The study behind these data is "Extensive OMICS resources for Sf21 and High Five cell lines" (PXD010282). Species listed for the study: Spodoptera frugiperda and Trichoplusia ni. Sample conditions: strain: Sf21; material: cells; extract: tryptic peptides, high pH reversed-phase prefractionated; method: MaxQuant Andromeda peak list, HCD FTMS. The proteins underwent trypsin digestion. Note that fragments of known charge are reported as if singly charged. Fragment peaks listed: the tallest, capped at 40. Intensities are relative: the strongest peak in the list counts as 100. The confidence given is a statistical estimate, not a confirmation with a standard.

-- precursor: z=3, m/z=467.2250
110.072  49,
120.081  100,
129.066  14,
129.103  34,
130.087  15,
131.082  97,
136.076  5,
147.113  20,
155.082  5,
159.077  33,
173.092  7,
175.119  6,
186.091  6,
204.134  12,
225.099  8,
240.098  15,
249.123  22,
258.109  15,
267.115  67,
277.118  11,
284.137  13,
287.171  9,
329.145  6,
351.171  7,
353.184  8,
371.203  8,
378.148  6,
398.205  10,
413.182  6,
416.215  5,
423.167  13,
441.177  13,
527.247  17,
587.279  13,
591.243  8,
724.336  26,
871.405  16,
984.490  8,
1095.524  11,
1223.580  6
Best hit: SAEQLFHSESHK [firm, 99%]
Mods: none | Molecular formula: C60H90N18O21 | Intensity explained: 64% | Bonds covered: 7 of 11 | Peptide ends: one end was not made by the enzyme | Order not shown by the fragments: S1-A2, E3-Q4, S8-E9, S10-H11
Peak annotations: y1 (147.113), y3 (371.203), y5 (587.279), y6 (724.336), y7 (871.405), y8 (984.490), b2 (159.077), y1-H2O (129.103), y1-NH3 (130.087), y9-NH3 (1095.524), y10-H2O (1223.580), a2 (131.082), internal HS (225.099), internal EQ-H2O (240.098), internal EQ (258.109), internal AEQ (329.145), immonium H (110.072), immonium F (120.081)